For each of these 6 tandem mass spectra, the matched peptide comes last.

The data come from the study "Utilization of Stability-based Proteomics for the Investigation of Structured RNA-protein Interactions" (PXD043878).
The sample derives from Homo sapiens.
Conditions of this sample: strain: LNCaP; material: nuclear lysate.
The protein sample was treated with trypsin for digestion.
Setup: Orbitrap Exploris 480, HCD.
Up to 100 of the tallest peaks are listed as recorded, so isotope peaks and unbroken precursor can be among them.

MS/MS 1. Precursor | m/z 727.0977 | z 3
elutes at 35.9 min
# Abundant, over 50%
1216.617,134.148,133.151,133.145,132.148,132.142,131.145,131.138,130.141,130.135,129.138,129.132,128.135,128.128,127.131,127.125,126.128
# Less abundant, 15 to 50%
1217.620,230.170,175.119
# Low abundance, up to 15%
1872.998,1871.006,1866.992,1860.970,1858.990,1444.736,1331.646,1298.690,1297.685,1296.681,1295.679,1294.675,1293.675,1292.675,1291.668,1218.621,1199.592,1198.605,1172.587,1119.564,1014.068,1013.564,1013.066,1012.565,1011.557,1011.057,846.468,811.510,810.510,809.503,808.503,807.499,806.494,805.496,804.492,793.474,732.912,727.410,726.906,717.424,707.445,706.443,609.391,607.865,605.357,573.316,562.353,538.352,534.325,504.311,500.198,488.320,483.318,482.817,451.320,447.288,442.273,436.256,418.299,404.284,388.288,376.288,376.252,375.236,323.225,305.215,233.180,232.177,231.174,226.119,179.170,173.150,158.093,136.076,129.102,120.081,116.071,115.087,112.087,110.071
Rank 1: (tmtpro)-MK(tmtpro)QAFATSPASK(tmtpro) (prob. 90%)
Mods: a TMTpro tag on the N-terminus, a TMTpro tag on K2 and a TMTpro tag on K12
Monoisotopic mass: 2178.2652 Da
Assignments: tag reporter = 128.128, tag reporter = 130.135, tag reporter = 133.151, tag reporter = 126.128, tag reporter = 130.141, tag reporter = 133.145, tag reporter = 134.148, tag reporter = 128.135, tag reporter = 129.132, tag reporter = 132.142, tag reporter = 127.131, tag reporter = 131.138, tag reporter = 132.148, tag reporter = 127.125, tag reporter = 131.145, tag reporter = 129.138, cleaved tag = 305.215, y1 = 451.320, immonium F = 120.081, y4 = 706.443, y2 = 538.352, y5 = 793.474, b4 2+ = 534.325, b1 = 436.256, y3 = 609.391, b5 2+ = 607.865, y4 M+1 = 707.445

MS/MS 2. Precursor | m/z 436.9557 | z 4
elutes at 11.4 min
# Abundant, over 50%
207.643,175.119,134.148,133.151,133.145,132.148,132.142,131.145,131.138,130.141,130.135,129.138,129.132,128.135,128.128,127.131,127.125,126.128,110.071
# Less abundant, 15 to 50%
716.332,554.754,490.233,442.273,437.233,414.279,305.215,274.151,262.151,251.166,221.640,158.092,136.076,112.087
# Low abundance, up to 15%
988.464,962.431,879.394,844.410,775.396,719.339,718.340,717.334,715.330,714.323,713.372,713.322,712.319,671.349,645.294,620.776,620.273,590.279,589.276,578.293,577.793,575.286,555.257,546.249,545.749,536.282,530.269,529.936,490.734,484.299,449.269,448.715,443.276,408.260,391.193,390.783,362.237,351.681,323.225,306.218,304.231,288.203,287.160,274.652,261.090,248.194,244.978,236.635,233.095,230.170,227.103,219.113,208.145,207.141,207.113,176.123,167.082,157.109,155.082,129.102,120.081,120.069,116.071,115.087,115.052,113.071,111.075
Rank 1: (tmtpro)-HMEM(ox)YADRESR (prob. 95%)
Mods: a TMTpro tag on the N-terminus and oxidation on M4
Monoisotopic mass: 1743.7993 Da
Assignments: immonium H = 110.071, tag reporter = 130.135, tag reporter = 128.128, tag reporter = 128.135, tag reporter = 132.142, tag reporter = 129.132, tag reporter = 132.148, y1 = 175.119, tag reporter = 126.128, tag reporter = 130.141, tag reporter = 133.151, tag reporter = 127.131, tag reporter = 134.148, tag reporter = 133.145, tag reporter = 131.138, tag reporter = 129.138, tag reporter = 127.125, tag reporter = 131.145, immonium Y = 136.076, b1 = 442.273, cleaved tag = 305.215, immonium R-NH3 = 112.087, y2 = 262.151, y6-NH3 = 716.332, b1 2+ = 221.640, y4 2+ = 274.151, a1 = 414.279, y1-NH3 = 158.092, y6-NH3 M+1 = 717.334, y5-NH3 = 645.294, y3 = 391.193, b3 2+ = 351.681, internal-ME-CO = 233.095, y7 2+ = 448.715, internal-ME = 261.090, y4-NH3 = 530.269, b1 M+1 = 443.276, y1-H2O = 157.109, y7-NH3 = 879.394, immonium H M+1 = 111.075, y4 2+ M+1 = 274.652, cleaved tag M+1 = 306.218, b2 2+ = 287.160, y1 M+1 = 176.123

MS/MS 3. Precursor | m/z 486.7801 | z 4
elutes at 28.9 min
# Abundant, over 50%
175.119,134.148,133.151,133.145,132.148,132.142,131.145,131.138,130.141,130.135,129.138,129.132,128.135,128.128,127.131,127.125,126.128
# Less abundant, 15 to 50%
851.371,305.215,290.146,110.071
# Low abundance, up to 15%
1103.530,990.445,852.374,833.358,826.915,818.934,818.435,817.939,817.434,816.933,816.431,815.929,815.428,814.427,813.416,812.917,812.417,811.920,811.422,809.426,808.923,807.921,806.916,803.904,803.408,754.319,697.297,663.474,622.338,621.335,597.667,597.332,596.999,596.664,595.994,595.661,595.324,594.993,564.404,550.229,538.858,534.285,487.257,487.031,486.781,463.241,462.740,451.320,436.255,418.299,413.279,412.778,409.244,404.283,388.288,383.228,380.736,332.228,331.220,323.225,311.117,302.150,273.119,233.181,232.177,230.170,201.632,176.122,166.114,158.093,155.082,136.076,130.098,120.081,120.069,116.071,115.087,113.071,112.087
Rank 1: (tmtpro)-SK(tmtpro)LRPGFMEDR (prob. 99%)
Mods: a TMTpro tag on the N-terminus and a TMTpro tag on K2
Monoisotopic mass: 1943.0908 Da
Assignments: tag reporter = 128.128, tag reporter = 126.128, tag reporter = 127.131, tag reporter = 128.135, tag reporter = 130.135, tag reporter = 129.132, tag reporter = 132.142, tag reporter = 130.141, tag reporter = 133.151, tag reporter = 132.148, tag reporter = 133.145, tag reporter = 131.138, tag reporter = 134.148, y1 = 175.119, tag reporter = 127.125, tag reporter = 129.138, tag reporter = 131.145, y7 = 851.371, y2 = 290.146, cleaved tag = 305.215, immonium R-NH3 = 112.087, y7 M+1 = 852.374, immonium F = 120.081, b2 2+ = 412.778, y1-NH3 = 158.093, y6 = 754.319, precursor 4+ M+1 = 487.031, y2-NH3 = 273.119, y4 = 550.229, y1 M+1 = 176.122, internal-PGF = 302.150, y8-NH3 = 990.445, b4-NH3 2+ = 538.858, y9-NH3 = 1103.530, precursor 4+ = 486.781, y7-H2O = 833.358, y5 = 697.297, b2 2+ M+1 = 413.279

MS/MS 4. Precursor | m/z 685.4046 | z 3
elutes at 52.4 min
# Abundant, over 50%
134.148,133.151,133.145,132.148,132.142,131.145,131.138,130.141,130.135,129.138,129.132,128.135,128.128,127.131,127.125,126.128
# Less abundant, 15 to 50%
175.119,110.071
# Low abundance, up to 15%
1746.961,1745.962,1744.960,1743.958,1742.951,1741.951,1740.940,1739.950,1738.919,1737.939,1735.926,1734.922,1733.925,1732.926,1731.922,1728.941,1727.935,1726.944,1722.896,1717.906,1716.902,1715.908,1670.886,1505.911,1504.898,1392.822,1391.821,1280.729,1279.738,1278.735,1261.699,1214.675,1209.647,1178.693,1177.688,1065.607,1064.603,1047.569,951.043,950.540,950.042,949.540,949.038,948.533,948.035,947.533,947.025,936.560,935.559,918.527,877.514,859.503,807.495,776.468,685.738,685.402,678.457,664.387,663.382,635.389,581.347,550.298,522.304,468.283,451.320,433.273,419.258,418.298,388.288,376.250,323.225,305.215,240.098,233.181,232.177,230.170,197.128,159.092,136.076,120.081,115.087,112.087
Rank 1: (tmtpro)-NMLLTLEQEAK(tmtpro)R (prob. 99%)
Mods: a TMTpro tag on the N-terminus and a TMTpro tag on K11
Monoisotopic mass: 2053.1851 Da
Assignments: tag reporter = 126.128, tag reporter = 130.135, tag reporter = 128.128, tag reporter = 132.148, tag reporter = 133.151, tag reporter = 128.135, tag reporter = 134.148, tag reporter = 132.142, tag reporter = 129.132, tag reporter = 130.141, tag reporter = 127.131, tag reporter = 133.145, tag reporter = 131.138, tag reporter = 127.125, tag reporter = 129.138, tag reporter = 131.145, y1 = 175.119, cleaved tag = 305.215, b3 = 663.382, b2 = 550.298, b1 = 419.258, y8 = 1278.735, precursor 3+ = 685.402, y9 = 1391.821, y8 M+1 = 1279.738, b4 = 776.468, y9 M+1 = 1392.822, y7 = 1177.688, y6 = 1064.603, b5 = 877.514, precursor 3+ M+1 = 685.738, y10 = 1504.898, y5 = 935.559, y3 = 678.457, y7 M+1 = 1178.693, y10 M+1 = 1505.911, y5 2+ = 468.283, b3 M+1 = 664.387, a2 = 522.304, y6 M+1 = 1065.607, immonium R-NH3 = 112.087, b5-H2O = 859.503, a3 = 635.389, y5 M+1 = 936.560, y8-NH3 = 1261.699, y6-NH3 = 1047.569, y5-NH3 = 918.527, y4 = 807.495

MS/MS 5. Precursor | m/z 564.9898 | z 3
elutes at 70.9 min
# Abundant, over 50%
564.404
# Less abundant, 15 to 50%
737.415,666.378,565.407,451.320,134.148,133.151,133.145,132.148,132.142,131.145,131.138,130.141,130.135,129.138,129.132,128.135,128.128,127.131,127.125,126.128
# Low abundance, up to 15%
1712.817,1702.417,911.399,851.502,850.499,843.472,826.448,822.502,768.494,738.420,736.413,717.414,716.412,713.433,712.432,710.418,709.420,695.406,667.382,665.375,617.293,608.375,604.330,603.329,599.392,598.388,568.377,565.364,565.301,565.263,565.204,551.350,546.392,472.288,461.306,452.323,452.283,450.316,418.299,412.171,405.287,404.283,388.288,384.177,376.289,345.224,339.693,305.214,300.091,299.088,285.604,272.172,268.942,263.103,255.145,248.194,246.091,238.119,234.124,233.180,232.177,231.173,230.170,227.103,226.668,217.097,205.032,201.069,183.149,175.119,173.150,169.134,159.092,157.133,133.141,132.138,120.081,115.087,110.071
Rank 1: (tmtpro)-VFDAIMNFK(tmtpro) (prob. 99%)
Mods: a TMTpro tag on the N-terminus and a TMTpro tag on K9
Monoisotopic mass: 1691.9566 Da
Assignments: tag reporter = 126.128, b3 = 666.378, tag reporter = 130.135, tag reporter = 133.151, tag reporter = 128.128, y1 = 451.320, b4 = 737.415, tag reporter = 127.131, tag reporter = 132.142, tag reporter = 131.138, tag reporter = 132.148, tag reporter = 133.145, tag reporter = 134.148, tag reporter = 130.141, tag reporter = 128.135, tag reporter = 129.132, tag reporter = 127.125, tag reporter = 129.138, tag reporter = 131.145, b1 = 404.283, immonium F = 120.081, cleaved tag = 305.214, b3 M+1 = 667.382, y2 = 598.388, b4 M+1 = 738.420, b5 = 850.499, b2 = 551.350, a4 = 709.420, y1 M+1 = 452.323, y3 = 712.432, y3-NH3 = 695.406, a1 = 376.289, internal-MN = 246.091, b1 M+1 = 405.287, y4-NH3 = 826.448, tag reporter = 132.138, y4 = 843.472, tag reporter = 133.141, a5 = 822.502, y3 M+1 = 713.433, b5 M+1 = 851.502, internal-FD = 263.103, y2 M+1 = 599.392, a4 M+1 = 710.418

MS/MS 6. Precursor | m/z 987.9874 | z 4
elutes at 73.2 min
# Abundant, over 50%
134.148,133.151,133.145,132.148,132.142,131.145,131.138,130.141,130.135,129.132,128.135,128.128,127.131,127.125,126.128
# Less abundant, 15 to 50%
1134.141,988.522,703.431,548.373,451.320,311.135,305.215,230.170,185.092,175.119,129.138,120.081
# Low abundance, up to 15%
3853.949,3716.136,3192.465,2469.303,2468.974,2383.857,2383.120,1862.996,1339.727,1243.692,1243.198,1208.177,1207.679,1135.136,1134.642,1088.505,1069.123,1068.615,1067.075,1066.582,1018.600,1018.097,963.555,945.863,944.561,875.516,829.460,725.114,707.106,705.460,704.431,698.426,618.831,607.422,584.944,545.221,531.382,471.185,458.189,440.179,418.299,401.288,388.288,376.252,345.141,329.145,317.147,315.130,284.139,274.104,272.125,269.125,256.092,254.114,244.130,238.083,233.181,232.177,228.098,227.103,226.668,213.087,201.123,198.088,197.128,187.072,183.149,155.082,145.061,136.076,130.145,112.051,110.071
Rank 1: (ac)-AASGESGTSGGGGSTEEAFMTFYSEVK(tmtpro)QIEK(tmtpro)R (prob. 99%)
Mods: acetylation on the N-terminus, a TMTpro tag on K27 and a TMTpro tag on K31
Monoisotopic mass: 3947.9344 Da
Assignments: tag reporter = 128.128, tag reporter = 133.151, tag reporter = 129.132, tag reporter = 128.135, tag reporter = 134.148, tag reporter = 130.135, tag reporter = 130.141, tag reporter = 127.125, tag reporter = 132.148, tag reporter = 126.128, tag reporter = 131.138, tag reporter = 133.145, tag reporter = 127.131, tag reporter = 132.142, tag reporter = 131.145, tag reporter = 129.138, b4-H2O = 311.135, y1 = 175.119, b2 = 185.092, immonium F = 120.081, cleaved tag = 305.215, y13 2+ = 1134.141, internal-SGE = 274.104, b3-H2O = 254.114, y14 2+ = 1207.679, y12 2+ M+1 = 1069.123, a3 = 244.130, y14 2+ M+1 = 1208.177, y2 = 607.422, b3 = 272.125, internal-ASGE = 345.141, b5 = 458.189, y13 2+ M+1 = 1134.642, y10 2+ = 944.561, immonium Y = 136.076, y11 2+ = 1018.097, y12 2+ = 1068.615, tag reporter = 130.145, b5-H2O = 440.179, y13 2+ M+2 = 1135.136, b4 = 329.145, y15 2+ = 1243.198, y15 2+ M+1 = 1243.692, y11 2+ M+1 = 1018.600, b6 = 545.221, internal-SGE-H2O = 256.092, y6 2+ = 705.460